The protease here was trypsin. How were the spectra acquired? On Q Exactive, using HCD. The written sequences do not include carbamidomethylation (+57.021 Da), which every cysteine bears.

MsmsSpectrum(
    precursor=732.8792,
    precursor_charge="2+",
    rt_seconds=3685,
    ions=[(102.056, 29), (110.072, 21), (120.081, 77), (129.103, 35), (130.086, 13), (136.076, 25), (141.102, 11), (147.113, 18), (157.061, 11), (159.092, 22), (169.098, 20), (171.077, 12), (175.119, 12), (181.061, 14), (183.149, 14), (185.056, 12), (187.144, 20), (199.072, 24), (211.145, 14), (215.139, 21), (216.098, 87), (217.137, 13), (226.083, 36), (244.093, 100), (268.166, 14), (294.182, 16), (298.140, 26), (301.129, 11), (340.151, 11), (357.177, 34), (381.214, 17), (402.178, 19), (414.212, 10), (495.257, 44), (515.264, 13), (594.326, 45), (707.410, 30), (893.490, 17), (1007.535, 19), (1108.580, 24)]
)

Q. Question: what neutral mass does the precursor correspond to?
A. Mass (neutral) 1463.744 Da, computed as (m/z − 1.00728) × 2.

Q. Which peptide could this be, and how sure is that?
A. NELTNWIVNSFK
Chance of being right: 0.99

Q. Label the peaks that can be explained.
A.
- imm E, 102.056
- imm F, 120.081
- y1-H2O, 129.103
- y1-NH3, 130.086
- y1, 147.113
- imm W, 159.092
- internal LT-CO, 187.144
- internal LT, 215.139
- a2, 216.098
- b2-H2O, 226.083
- b2, 244.093
- y2, 294.182
- internal NW, 301.129
- b3-NH3, 340.151
- b3, 357.177
- y3, 381.214
- internal TNW, 402.178
- internal NWI, 414.212
- y4, 495.257
- internal LTNW, 515.264
- y5, 594.326
- y6, 707.410
- y7, 893.490
- y8, 1007.535
- y9, 1108.580